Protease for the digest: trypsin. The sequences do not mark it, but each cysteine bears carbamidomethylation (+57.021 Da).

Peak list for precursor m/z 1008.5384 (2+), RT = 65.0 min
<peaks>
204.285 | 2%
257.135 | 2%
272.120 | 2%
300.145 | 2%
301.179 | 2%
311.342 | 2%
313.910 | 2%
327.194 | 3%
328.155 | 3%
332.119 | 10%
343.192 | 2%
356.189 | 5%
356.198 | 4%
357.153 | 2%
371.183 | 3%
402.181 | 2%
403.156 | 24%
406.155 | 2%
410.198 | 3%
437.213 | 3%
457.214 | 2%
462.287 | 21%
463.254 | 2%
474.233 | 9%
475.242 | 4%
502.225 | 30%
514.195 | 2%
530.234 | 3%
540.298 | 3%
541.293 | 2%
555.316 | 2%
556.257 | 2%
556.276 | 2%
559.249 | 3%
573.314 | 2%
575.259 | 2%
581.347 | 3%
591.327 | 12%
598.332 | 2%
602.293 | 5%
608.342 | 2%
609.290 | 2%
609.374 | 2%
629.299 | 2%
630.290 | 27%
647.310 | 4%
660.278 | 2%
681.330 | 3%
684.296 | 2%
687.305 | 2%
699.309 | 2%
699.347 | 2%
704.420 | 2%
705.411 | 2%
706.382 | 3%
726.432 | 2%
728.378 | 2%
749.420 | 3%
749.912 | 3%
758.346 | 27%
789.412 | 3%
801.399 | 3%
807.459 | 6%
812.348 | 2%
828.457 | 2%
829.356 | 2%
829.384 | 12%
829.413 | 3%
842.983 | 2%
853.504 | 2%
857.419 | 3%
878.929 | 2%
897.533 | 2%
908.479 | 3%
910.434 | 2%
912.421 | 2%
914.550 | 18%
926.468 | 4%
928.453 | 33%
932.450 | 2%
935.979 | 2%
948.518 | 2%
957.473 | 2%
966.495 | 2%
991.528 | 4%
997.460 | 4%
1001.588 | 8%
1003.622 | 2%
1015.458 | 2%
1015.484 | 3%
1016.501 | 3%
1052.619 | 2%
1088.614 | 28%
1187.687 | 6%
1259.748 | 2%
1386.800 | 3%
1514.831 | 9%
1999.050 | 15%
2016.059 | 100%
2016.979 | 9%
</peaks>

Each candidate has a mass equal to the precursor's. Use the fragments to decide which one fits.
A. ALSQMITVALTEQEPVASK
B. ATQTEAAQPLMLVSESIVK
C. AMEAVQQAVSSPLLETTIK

Option: C; peptide: AMEAVQQAVSSPLLETTIK. Matching the b and y ions to the spectrum gives 0 for A, 0 for B and 17 for C.

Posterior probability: 0.99
Identified fragments:
- int VQQ, 356.19
- y4, 462.29
- b5, 502.23
- y5-H2O, 573.31
- y5, 591.33
- a6, 602.29
- b6, 630.29
- y6, 704.42
- y14-NH3^2, 749.42
- b7, 758.35
- y15^2, 807.46
- b8-NH3, 812.35
- b8, 829.38
- y16^2, 842.98
- y8-NH3, 897.53
- b9-H2O, 910.43
- y8, 914.55
- b9, 928.45
- b10-H2O, 997.46
- y9, 1001.59
- b10, 1015.48
- y10, 1088.61
- y11, 1187.69
- y13, 1386.80
- y14, 1514.83
- p, 2016.06